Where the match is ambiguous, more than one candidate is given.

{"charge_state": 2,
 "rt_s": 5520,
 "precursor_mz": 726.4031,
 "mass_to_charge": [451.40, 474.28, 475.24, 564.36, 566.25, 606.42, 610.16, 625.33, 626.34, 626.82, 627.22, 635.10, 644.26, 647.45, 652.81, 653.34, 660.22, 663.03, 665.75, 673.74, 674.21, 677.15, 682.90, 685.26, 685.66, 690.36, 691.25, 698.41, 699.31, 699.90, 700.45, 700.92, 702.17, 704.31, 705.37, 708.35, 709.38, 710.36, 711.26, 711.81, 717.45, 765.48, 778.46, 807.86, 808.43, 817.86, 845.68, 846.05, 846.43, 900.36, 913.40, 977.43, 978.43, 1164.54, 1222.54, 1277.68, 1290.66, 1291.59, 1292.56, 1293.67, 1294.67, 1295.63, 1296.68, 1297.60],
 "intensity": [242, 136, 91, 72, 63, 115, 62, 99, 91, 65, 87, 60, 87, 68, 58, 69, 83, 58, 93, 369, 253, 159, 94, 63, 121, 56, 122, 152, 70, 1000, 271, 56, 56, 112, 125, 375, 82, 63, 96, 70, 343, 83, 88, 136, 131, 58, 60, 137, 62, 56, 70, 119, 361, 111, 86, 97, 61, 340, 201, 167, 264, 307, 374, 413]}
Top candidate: (tmtpro)-GLTAMAEWIR
Reliability: very likely, 90%
Precursor error: -0.7 ppm; Matched intensity: 16%; Protein: Beta-galactosidase (KY5_6360c, A0A291QIJ0); Taxon: Streptomyces formicae; Measured neutral mass: 1450.792 Da; Stretches of unproven order: G1-L2, T3-A4, A6-E7
Assignments: y3 (474.28), b4 (647.45), y5 (674.21), prec-H2O²⁺ (717.45), b5 (778.46), y8 (977.43), b7 (978.43), b8 (1164.54), b9 (1277.68)

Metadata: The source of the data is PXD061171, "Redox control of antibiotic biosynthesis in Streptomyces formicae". The biological source of the sample is Streptomyces formicae. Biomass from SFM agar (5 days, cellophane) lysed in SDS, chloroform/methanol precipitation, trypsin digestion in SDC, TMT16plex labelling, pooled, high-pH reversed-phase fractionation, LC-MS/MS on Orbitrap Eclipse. Conditions of this sample: material: whole-cell biomass; medium: SFM agar; time: 5 days growth. Digestion of the proteins employed trypsin. Acquisition details: instrument Orbitrap Eclipse, fragmentation CID. Fragments were measured at unit resolution, so match them within 0.5 m/z.